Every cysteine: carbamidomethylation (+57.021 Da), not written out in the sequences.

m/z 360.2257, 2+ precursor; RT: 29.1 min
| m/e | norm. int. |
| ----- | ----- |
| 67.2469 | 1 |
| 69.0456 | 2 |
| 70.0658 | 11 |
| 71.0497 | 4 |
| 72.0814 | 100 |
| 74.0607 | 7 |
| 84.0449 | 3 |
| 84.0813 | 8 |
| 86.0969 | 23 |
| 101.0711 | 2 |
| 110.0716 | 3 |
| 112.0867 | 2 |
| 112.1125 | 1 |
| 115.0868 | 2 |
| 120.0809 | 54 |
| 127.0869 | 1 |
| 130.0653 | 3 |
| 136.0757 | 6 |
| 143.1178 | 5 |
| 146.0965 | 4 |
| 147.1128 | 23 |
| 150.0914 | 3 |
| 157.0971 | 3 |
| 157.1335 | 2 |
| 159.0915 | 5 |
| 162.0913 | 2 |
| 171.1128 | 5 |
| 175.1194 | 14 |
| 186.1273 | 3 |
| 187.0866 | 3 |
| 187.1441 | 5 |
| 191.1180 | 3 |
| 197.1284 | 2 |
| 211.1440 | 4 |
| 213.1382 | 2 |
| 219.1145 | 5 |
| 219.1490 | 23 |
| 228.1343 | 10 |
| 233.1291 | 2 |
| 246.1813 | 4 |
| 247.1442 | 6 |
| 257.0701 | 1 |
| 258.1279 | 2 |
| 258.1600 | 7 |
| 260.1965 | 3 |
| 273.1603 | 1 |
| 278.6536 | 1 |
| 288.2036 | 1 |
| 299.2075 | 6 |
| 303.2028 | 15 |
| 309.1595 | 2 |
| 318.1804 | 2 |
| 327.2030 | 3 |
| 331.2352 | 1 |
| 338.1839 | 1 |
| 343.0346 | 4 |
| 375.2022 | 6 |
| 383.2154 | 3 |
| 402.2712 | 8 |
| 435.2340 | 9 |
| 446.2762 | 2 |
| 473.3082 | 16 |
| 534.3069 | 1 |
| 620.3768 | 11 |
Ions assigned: 72.0814 immonium V, 84.0813 immonium K-NH3, 120.0809 immonium F, 143.1178 int AV-CO, 147.1128 y1, 157.0971 int VG, 171.1128 int AV, 191.1180 int FA-CO, 219.1145 int FA, 219.1490 a2, 228.1343 int AVG, 246.1813 y2, 247.1442 b2, 303.2028 y3, 318.1804 b3, 327.2030 int AVGV, 375.2022 int FAVG, 402.2712 y4, 473.3082 y5, 620.3768 y6
Sequence: VFAVGVK (secure)
Modifications: none; Calculated mass: 718.4378 Da; Error: -1.3 ppm; Bond coverage: 6 of 6; Protein match: Collagen alpha-3(VI) chain (COL6A3, A0A8I3Q026); Taxon: Canis lupus; Precursor neutral mass: 718.437 Da; Residues the ladder does not order: none

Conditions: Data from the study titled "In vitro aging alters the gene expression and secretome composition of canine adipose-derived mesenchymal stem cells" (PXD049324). Organism of origin: Canis lupus familiaris. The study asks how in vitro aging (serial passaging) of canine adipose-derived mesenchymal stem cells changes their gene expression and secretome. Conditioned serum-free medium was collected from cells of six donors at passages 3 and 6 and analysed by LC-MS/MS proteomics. Cleavage enzyme: trypsin. Tandem mass spectra were obtained on Q Exactive Plus.